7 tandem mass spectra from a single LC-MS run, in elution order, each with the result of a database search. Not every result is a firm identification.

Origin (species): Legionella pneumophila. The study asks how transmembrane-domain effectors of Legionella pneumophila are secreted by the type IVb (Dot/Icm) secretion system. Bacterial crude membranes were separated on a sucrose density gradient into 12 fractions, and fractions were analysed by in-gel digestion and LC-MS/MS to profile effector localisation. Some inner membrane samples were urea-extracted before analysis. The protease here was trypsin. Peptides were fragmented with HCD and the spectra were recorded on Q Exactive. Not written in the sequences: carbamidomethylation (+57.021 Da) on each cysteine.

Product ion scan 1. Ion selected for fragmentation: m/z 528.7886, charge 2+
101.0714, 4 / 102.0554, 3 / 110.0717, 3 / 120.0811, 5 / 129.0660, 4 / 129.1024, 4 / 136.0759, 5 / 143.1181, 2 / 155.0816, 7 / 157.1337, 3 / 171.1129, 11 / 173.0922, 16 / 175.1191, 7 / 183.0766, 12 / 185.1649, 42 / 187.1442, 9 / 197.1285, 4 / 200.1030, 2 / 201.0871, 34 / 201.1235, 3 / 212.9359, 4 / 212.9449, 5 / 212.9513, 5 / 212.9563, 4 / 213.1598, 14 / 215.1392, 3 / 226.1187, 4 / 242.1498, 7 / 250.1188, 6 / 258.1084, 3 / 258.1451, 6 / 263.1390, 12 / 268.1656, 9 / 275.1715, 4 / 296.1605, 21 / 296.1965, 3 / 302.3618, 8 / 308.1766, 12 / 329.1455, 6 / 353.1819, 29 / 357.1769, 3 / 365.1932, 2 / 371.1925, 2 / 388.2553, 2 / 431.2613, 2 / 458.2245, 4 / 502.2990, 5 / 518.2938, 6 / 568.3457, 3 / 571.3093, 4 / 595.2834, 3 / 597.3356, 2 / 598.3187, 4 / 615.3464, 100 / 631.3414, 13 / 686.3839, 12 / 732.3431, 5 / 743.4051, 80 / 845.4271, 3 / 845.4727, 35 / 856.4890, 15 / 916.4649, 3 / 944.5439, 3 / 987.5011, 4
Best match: EAIGAPSLE[+14.0157]R
Match confidence: 0.85
Modifications: methylation on E9; Neutral mass: 1055.563 Da
Assigned peaks:
101.0714, 4 "GA-28 internal" / 102.0554, 3 "a1" / 110.0717, 3 "none" / 120.0811, 5 "none" / 129.0660, 4 "GA internal" / 129.1024, 4 "none" / 136.0759, 5 "none" / 143.1181, 2 "IG-28 internal" / 155.0816, 7 "none" / 157.1337, 3 "none" / 171.1129, 11 "IG internal" / 173.0922, 16 "a2" / 175.1191, 7 "y1" / 183.0766, 12 "b2-18" / 185.1649, 42 "none" / 187.1442, 9 "none" / 197.1285, 4 "none" / 200.1030, 2 "none" / 201.0871, 34 "b2" / 201.1235, 3 "SL internal" / 212.9359, 4 "none" / 212.9449, 5 "none" / 212.9513, 5 "none" / 212.9563, 4 "none" / 213.1598, 14 "none" / 215.1392, 3 "none" / 226.1187, 4 "GAP internal" / 242.1498, 7 "AIG internal" / 250.1188, 6 "none" / 258.1084, 3 "none" / 258.1451, 6 "none" / 263.1390, 12 "none" / 268.1656, 9 "none" / 275.1715, 4 "none" / 296.1605, 21 "b3-18" / 296.1965, 3 "none" / 302.3618, 8 "none" / 308.1766, 12 "y5^2" / 329.1455, 6 "none" / 353.1819, 29 "b4-18" / 357.1769, 3 "none" / 365.1932, 2 "none" / 371.1925, 2 "b4" / 388.2553, 2 "none" / 431.2613, 2 "y3" / 458.2245, 4 "none" / 502.2990, 5 "none" / 518.2938, 6 "y4" / 568.3457, 3 "none" / 571.3093, 4 "none" / 595.2834, 3 "none" / 597.3356, 2 "y5-18" / 598.3187, 4 "y5-17" / 615.3464, 100 "y5" / 631.3414, 13 "none" / 686.3839, 12 "y6" / 732.3431, 5 "none" / 743.4051, 80 "y7" / 845.4271, 3 "none" / 845.4727, 35 "none" / 856.4890, 15 "y8" / 916.4649, 3 "none" / 944.5439, 3 "none" / 987.5011, 4 "none"

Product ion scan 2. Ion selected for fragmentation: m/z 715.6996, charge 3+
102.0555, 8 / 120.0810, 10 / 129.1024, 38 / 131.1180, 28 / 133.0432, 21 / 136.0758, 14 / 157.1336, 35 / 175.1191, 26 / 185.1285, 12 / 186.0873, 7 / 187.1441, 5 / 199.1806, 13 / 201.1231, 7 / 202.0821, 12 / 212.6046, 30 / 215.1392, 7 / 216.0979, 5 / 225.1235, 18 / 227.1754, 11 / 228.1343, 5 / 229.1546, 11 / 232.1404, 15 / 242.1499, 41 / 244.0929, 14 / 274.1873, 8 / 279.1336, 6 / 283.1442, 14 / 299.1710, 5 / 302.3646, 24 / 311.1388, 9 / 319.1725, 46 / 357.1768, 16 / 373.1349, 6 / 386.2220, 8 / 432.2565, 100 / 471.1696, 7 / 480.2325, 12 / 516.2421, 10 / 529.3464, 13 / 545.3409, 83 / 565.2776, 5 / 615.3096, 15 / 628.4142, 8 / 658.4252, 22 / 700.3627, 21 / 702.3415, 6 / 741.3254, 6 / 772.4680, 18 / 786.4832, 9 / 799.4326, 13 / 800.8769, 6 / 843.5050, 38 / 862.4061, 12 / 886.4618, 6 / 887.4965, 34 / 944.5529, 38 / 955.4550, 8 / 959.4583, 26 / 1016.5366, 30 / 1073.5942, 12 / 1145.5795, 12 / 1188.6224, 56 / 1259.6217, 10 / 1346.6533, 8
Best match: AIKN[+0.9840]GTNVSNEEDNLILSGR
Match confidence: 0.80
Next best: AIKNGTN[+0.9840]VSNEEDNLILSGR (prob. 0.15)
Neutral mass: 2144.077 Da
Assigned peaks (best match):
102.0555, 8 "imm. E" / 120.0810, 10 "none" / 129.1024, 38 "none" / 131.1180, 28 "none" / 133.0432, 21 "none" / 136.0758, 14 "none" / 157.1336, 35 "a2" / 175.1191, 26 "y1" / 185.1285, 12 "b2" / 186.0873, 7 "none" / 187.1441, 5 "none" / 199.1806, 13 "LI-28 internal" / 201.1231, 7 "LS internal" / 202.0821, 12 "SN internal" / 212.6046, 30 "none" / 215.1392, 7 "none" / 216.0979, 5 "TN internal" / 225.1235, 18 "none" / 227.1754, 11 "LI internal" / 228.1343, 5 "NL internal" / 229.1546, 11 "none" / 232.1404, 15 "y2" / 242.1499, 41 "none" / 244.0929, 14 "NE internal" / 274.1873, 8 "none" / 279.1336, 6 "none" / 283.1442, 14 "none" / 299.1710, 5 "none" / 302.3646, 24 "none" / 311.1388, 9 "none" / 319.1725, 46 "y3" / 357.1768, 16 "none" / 373.1349, 6 "NEE internal" / 386.2220, 8 "none" / 432.2565, 100 "y4" / 471.1696, 7 "none" / 480.2325, 12 "none" / 516.2421, 10 "none" / 529.3464, 13 "none" / 545.3409, 83 "y5" / 565.2776, 5 "b11^2" / 615.3096, 15 "none" / 628.4142, 8 "none" / 658.4252, 22 "y6" / 700.3627, 21 "b7" / 702.3415, 6 "none" / 741.3254, 6 "none" / 772.4680, 18 "y7" / 786.4832, 9 "none" / 799.4326, 13 "b8" / 800.8769, 6 "b15^2" / 843.5050, 38 "none" / 862.4061, 12 "none" / 886.4618, 6 "b9" / 887.4965, 34 "y8" / 944.5529, 38 "none" / 955.4550, 8 "none" / 959.4583, 26 "none" / 1016.5366, 30 "y9" / 1073.5942, 12 "none" / 1145.5795, 12 "y10" / 1188.6224, 56 "none" / 1259.6217, 10 "y11" / 1346.6533, 8 "y12"

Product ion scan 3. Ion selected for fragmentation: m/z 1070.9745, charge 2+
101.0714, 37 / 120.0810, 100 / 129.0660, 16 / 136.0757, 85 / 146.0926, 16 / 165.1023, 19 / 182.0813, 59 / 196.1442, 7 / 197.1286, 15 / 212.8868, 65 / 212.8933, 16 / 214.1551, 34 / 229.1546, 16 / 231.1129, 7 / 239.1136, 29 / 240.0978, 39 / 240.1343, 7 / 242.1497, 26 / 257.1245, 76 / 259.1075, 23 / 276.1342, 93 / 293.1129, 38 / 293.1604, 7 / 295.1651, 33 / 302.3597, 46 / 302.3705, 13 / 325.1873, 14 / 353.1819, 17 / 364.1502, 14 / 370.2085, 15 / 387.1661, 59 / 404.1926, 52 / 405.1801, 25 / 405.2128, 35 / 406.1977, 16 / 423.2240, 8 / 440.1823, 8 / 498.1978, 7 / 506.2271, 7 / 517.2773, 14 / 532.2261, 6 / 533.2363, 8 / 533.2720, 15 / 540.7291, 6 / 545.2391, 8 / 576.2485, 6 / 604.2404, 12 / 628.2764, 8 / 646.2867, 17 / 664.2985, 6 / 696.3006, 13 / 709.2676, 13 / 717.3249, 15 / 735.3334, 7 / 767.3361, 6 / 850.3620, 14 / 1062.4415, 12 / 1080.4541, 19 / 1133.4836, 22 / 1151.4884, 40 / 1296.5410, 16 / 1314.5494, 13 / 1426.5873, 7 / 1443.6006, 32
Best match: LSGM[+15.9949]TGTADTEAYEFQQIY
Match confidence: 0.99
Modifications: oxidation on M4; Neutral mass: 2139.934 Da
Assigned peaks:
101.0714, 37 "imm. Q" / 120.0810, 100 "imm. F" / 129.0660, 16 "none" / 136.0757, 85 "imm. Y" / 146.0926, 16 "none" / 165.1023, 19 "none" / 182.0813, 59 "y1" / 196.1442, 7 "none" / 197.1286, 15 "none" / 212.8868, 65 "none" / 212.8933, 16 "none" / 214.1551, 34 "QI-28 internal" / 229.1546, 16 "none" / 231.1129, 7 "none" / 239.1136, 29 "none" / 240.0978, 39 "none" / 240.1343, 7 "b3-18" / 242.1497, 26 "QI internal" / 257.1245, 76 "QQ internal" / 259.1075, 23 "none" / 276.1342, 93 "FQ internal" / 293.1129, 38 "YE internal" / 293.1604, 7 "none" / 295.1651, 33 "y2" / 302.3597, 46 "none" / 302.3705, 13 "none" / 325.1873, 14 "none" / 353.1819, 17 "none" / 364.1502, 14 "EAY internal" / 370.2085, 15 "QQI internal" / 387.1661, 59 "b4-18" / 404.1926, 52 "FQQ internal" / 405.1801, 25 "b4" / 405.2128, 35 "y3-18" / 406.1977, 16 "y3-17" / 423.2240, 8 "y3" / 440.1823, 8 "YEF internal" / 498.1978, 7 "none" / 506.2271, 7 "b5" / 517.2773, 14 "FQQI internal" / 532.2261, 6 "none" / 533.2363, 8 "EFQQ internal" / 533.2720, 15 "y4-18" / 540.7291, 6 "none" / 545.2391, 8 "b6-18" / 576.2485, 6 "none" / 604.2404, 12 "none" / 628.2764, 8 "none" / 646.2867, 17 "b7-18" / 664.2985, 6 "b7" / 696.3006, 13 "none" / 709.2676, 13 "none" / 717.3249, 15 "b8-18" / 735.3334, 7 "b8" / 767.3361, 6 "none" / 850.3620, 14 "b9" / 1062.4415, 12 "none" / 1080.4541, 19 "b11" / 1133.4836, 22 "b12-18" / 1151.4884, 40 "b12" / 1296.5410, 16 "b13-18" / 1314.5494, 13 "b13" / 1426.5873, 7 "none" / 1443.6006, 32 "b14"

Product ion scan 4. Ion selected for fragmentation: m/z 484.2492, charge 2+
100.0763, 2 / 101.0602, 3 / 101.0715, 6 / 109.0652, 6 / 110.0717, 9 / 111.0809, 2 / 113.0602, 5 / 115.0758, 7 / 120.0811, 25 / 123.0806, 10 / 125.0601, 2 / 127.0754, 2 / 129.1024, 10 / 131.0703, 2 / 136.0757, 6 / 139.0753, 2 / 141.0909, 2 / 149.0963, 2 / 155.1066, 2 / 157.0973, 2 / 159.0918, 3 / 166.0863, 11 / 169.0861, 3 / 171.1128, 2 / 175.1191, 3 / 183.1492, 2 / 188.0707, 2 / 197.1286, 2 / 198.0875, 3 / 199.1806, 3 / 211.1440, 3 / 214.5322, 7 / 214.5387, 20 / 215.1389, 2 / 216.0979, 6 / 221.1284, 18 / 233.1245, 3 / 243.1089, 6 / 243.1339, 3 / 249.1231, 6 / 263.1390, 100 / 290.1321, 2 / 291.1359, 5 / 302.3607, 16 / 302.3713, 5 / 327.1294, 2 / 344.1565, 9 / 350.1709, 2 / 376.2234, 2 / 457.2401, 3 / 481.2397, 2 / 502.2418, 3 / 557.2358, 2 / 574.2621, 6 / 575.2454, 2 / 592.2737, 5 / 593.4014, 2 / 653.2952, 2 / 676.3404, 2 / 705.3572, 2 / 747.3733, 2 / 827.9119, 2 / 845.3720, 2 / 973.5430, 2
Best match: TFTNQLPF
Match confidence: 0.98
Modifications: none; Neutral mass: 966.484 Da
Assigned peaks:
100.0763, 2 "none" / 101.0602, 3 "none" / 101.0715, 6 "imm. Q" / 109.0652, 6 "none" / 110.0717, 9 "none" / 111.0809, 2 "none" / 113.0602, 5 "none" / 115.0758, 7 "none" / 120.0811, 25 "imm. F" / 123.0806, 10 "none" / 125.0601, 2 "none" / 127.0754, 2 "none" / 129.1024, 10 "none" / 131.0703, 2 "none" / 136.0757, 6 "none" / 139.0753, 2 "none" / 141.0909, 2 "none" / 149.0963, 2 "none" / 155.1066, 2 "none" / 157.0973, 2 "none" / 159.0918, 3 "none" / 166.0863, 11 "y1" / 169.0861, 3 "none" / 171.1128, 2 "none" / 175.1191, 3 "none" / 183.1492, 2 "LP-28 internal" / 188.0707, 2 "none" / 197.1286, 2 "none" / 198.0875, 3 "TN-18 internal" / 199.1806, 3 "none" / 211.1440, 3 "LP internal" / 214.5322, 7 "none" / 214.5387, 20 "none" / 215.1389, 2 "none" / 216.0979, 6 "TN internal" / 221.1284, 18 "a2" / 233.1245, 3 "none" / 243.1089, 6 "NQ internal" / 243.1339, 3 "none" / 249.1231, 6 "b2" / 263.1390, 100 "y2" / 290.1321, 2 "none" / 291.1359, 5 "none" / 302.3607, 16 "none" / 302.3713, 5 "none" / 327.1294, 2 "none" / 344.1565, 9 "TNQ internal" / 350.1709, 2 "b3" / 376.2234, 2 "y3" / 457.2401, 3 "TNQL internal" / 481.2397, 2 "none" / 502.2418, 3 "none" / 557.2358, 2 "none" / 574.2621, 6 "b5-18" / 575.2454, 2 "b5-17" / 592.2737, 5 "b5" / 593.4014, 2 "none" / 653.2952, 2 "none" / 676.3404, 2 "none" / 705.3572, 2 "b6" / 747.3733, 2 "none" / 827.9119, 2 "none" / 845.3720, 2 "none" / 973.5430, 2 "none"

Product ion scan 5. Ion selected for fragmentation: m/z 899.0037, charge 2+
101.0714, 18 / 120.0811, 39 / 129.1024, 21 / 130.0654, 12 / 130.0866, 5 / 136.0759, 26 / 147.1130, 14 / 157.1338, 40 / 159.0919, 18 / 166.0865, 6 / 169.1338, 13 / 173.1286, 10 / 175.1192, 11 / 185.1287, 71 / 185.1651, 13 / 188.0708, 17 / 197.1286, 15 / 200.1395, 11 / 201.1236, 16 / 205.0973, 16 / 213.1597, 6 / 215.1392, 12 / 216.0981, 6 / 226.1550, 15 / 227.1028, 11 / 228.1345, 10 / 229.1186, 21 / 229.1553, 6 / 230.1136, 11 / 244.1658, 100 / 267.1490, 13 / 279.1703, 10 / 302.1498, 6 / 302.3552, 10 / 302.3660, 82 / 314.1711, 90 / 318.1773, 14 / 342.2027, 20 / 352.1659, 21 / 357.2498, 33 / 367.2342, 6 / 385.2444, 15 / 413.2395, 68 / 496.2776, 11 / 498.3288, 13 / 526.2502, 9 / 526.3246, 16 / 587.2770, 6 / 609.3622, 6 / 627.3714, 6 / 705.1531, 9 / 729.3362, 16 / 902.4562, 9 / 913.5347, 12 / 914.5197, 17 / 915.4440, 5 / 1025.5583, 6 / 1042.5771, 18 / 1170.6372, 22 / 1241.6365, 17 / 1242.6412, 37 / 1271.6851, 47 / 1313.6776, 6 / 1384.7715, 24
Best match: ALEVLTQQTVDQ[+0.9840]ILPK
Match confidence: 0.75
Next best: ALEVLTQQ[+0.9840]TVDQILPK (prob. 0.15)
Neutral mass: 1795.993 Da
Assigned peaks (best match):
101.0714, 18 "imm. Q" / 120.0811, 39 "none" / 129.1024, 21 "y1-18" / 130.0654, 12 "none" / 130.0866, 5 "y1-17" / 136.0759, 26 "none" / 147.1130, 14 "y1" / 157.1338, 40 "a2" / 159.0919, 18 "none" / 166.0865, 6 "none" / 169.1338, 13 "none" / 173.1286, 10 "TV-28 internal" / 175.1192, 11 "none" / 185.1287, 71 "b2" / 185.1651, 13 "VL-28 internal" / 188.0708, 17 "none" / 197.1286, 15 "LT-18 internal" / 200.1395, 11 "none" / 201.1236, 16 "TV internal" / 205.0973, 16 "none" / 213.1597, 6 "VL internal" / 215.1392, 12 "LT internal" / 216.0981, 6 "none" / 226.1550, 15 "y2-18" / 227.1028, 11 "none" / 228.1345, 10 "none" / 229.1186, 21 "EV internal" / 229.1553, 6 "none" / 230.1136, 11 "TQ internal" / 244.1658, 100 "y2" / 267.1490, 13 "none" / 279.1703, 10 "none" / 302.1498, 6 "none" / 302.3552, 10 "none" / 302.3660, 82 "none" / 314.1711, 90 "b3" / 318.1773, 14 "none" / 342.2027, 20 "LEV internal" / 352.1659, 21 "none" / 357.2498, 33 "y3" / 367.2342, 6 "none" / 385.2444, 15 "a4" / 413.2395, 68 "b4" / 496.2776, 11 "none" / 498.3288, 13 "a5" / 526.2502, 9 "none" / 526.3246, 16 "b5" / 587.2770, 6 "none" / 609.3622, 6 "b6-18" / 627.3714, 6 "b6" / 705.1531, 9 "none" / 729.3362, 16 "none" / 902.4562, 9 "none" / 913.5347, 12 "none" / 914.5197, 17 "y8" / 915.4440, 5 "none" / 1025.5583, 6 "y9-17" / 1042.5771, 18 "y9" / 1170.6372, 22 "y10" / 1241.6365, 17 "none" / 1242.6412, 37 "none" / 1271.6851, 47 "y11" / 1313.6776, 6 "none" / 1384.7715, 24 "y12"

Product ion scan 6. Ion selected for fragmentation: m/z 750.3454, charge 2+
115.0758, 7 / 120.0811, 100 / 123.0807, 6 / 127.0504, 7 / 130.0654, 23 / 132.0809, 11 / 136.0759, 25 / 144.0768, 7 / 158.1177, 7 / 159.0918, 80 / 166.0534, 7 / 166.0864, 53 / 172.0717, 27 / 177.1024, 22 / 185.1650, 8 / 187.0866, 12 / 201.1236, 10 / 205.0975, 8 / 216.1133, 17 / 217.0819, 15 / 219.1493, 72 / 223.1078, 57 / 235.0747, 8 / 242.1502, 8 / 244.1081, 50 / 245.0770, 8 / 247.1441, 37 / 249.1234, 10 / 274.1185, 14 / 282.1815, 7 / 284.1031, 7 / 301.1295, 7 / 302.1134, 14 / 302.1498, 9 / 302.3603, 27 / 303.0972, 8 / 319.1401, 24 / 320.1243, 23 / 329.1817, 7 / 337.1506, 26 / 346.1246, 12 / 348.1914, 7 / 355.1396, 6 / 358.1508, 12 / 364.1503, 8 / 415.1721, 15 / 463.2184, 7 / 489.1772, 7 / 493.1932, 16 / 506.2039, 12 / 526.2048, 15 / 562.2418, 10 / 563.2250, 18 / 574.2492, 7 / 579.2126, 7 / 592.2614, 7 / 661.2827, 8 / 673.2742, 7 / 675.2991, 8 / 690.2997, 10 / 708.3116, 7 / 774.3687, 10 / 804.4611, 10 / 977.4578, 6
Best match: VFTDESLQGWNGF
Match confidence: 0.99
Modifications: none; Neutral mass: 1498.676 Da
Assigned peaks:
115.0758, 7 "none" / 120.0811, 100 "imm. F" / 123.0807, 6 "none" / 127.0504, 7 "none" / 130.0654, 23 "none" / 132.0809, 11 "none" / 136.0759, 25 "none" / 144.0768, 7 "NG-28 internal" / 158.1177, 7 "none" / 159.0918, 80 "imm. W" / 166.0534, 7 "none" / 166.0864, 53 "y1" / 172.0717, 27 "NG internal" / 177.1024, 22 "none" / 185.1650, 8 "none" / 187.0866, 12 "none" / 201.1236, 10 "SL internal" / 205.0975, 8 "y2-18" / 216.1133, 17 "GW-28 internal" / 217.0819, 15 "TD internal" / 219.1493, 72 "a2" / 223.1078, 57 "y2" / 235.0747, 8 "none" / 242.1502, 8 "LQ internal" / 244.1081, 50 "GW internal" / 245.0770, 8 "DE internal" / 247.1441, 37 "b2" / 249.1234, 10 "FT internal" / 274.1185, 14 "none" / 282.1815, 7 "none" / 284.1031, 7 "none" / 301.1295, 7 "WN internal" / 302.1134, 14 "none" / 302.1498, 9 "none" / 302.3603, 27 "none" / 303.0972, 8 "none" / 319.1401, 24 "y3-18" / 320.1243, 23 "y3-17" / 329.1817, 7 "SLQ internal" / 337.1506, 26 "y3" / 346.1246, 12 "TDE internal" / 348.1914, 7 "b3" / 355.1396, 6 "none" / 358.1508, 12 "GWN internal" / 364.1503, 8 "FTD internal" / 415.1721, 15 "GWNG internal" / 463.2184, 7 "b4" / 489.1772, 7 "none" / 493.1932, 16 "FTDE internal" / 506.2039, 12 "y4-17" / 526.2048, 15 "none" / 562.2418, 10 "none" / 563.2250, 18 "y5-17" / 574.2492, 7 "b5-18" / 579.2126, 7 "none" / 592.2614, 7 "b5" / 661.2827, 8 "b6-18" / 673.2742, 7 "none" / 675.2991, 8 "none" / 690.2997, 10 "none" / 708.3116, 7 "y6" / 774.3687, 10 "b7-18" / 804.4611, 10 "none" / 977.4578, 6 "b9"

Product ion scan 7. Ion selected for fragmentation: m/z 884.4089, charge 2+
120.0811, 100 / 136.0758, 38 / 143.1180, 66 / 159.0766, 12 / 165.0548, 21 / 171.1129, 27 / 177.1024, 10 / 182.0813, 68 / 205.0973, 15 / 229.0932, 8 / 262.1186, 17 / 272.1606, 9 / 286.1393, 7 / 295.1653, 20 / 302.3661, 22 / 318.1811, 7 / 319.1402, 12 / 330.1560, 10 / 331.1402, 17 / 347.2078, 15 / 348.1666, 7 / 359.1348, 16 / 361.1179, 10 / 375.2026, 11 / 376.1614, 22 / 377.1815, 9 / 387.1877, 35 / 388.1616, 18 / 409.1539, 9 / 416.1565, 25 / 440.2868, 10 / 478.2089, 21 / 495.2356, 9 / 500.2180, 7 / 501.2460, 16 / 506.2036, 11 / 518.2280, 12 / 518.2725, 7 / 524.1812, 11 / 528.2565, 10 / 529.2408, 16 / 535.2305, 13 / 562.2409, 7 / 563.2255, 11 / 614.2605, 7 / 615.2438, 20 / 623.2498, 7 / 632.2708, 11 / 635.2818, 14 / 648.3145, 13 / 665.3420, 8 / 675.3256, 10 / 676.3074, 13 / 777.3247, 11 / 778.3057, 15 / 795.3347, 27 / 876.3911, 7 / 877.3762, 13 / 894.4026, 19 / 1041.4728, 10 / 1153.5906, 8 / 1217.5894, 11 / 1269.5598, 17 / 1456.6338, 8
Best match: TGLDMNYVFGNGFGIY
Match confidence: 0.99
Modifications: none; Neutral mass: 1766.803 Da
Assigned peaks:
120.0811, 100 "imm. F" / 136.0758, 38 "imm. Y" / 143.1180, 66 "GL-28 internal" / 159.0766, 12 "b2" / 165.0548, 21 "none" / 171.1129, 27 "GL internal" / 177.1024, 10 "FG-28 internal" / 182.0813, 68 "y1" / 205.0973, 15 "FG internal" / 229.0932, 8 "GNG internal" / 262.1186, 17 "GFG internal" / 272.1606, 9 "b3" / 286.1393, 7 "GLD internal" / 295.1653, 20 "y2" / 302.3661, 22 "none" / 318.1811, 7 "FGI internal" / 319.1402, 12 "FGN internal" / 330.1560, 10 "none" / 331.1402, 17 "none" / 347.2078, 15 "none" / 348.1666, 7 "none" / 359.1348, 16 "none" / 361.1179, 10 "DMN internal" / 375.2026, 11 "GFGI internal" / 376.1614, 22 "FGNG internal" / 377.1815, 9 "NYV internal" / 387.1877, 35 "b4" / 388.1616, 18 "none" / 409.1539, 9 "MNY internal" / 416.1565, 25 "none" / 440.2868, 10 "none" / 478.2089, 21 "none" / 495.2356, 9 "none" / 500.2180, 7 "b5-18" / 501.2460, 16 "none" / 506.2036, 11 "none" / 518.2280, 12 "b5" / 518.2725, 7 "none" / 524.1812, 11 "DMNY internal" / 528.2565, 10 "none" / 529.2408, 16 "none" / 535.2305, 13 "none" / 562.2409, 7 "none" / 563.2255, 11 "none" / 614.2605, 7 "b6-18" / 615.2438, 20 "b6-17" / 623.2498, 7 "none" / 632.2708, 11 "b6" / 635.2818, 14 "none" / 648.3145, 13 "none" / 665.3420, 8 "none" / 675.3256, 10 "none" / 676.3074, 13 "none" / 777.3247, 11 "b7-18" / 778.3057, 15 "b7-17" / 795.3347, 27 "b7" / 876.3911, 7 "b8-18" / 877.3762, 13 "b8-17" / 894.4026, 19 "b8" / 1041.4728, 10 "b9" / 1153.5906, 8 "none" / 1217.5894, 11 "none" / 1269.5598, 17 "b12" / 1456.6338, 8 "b14-17"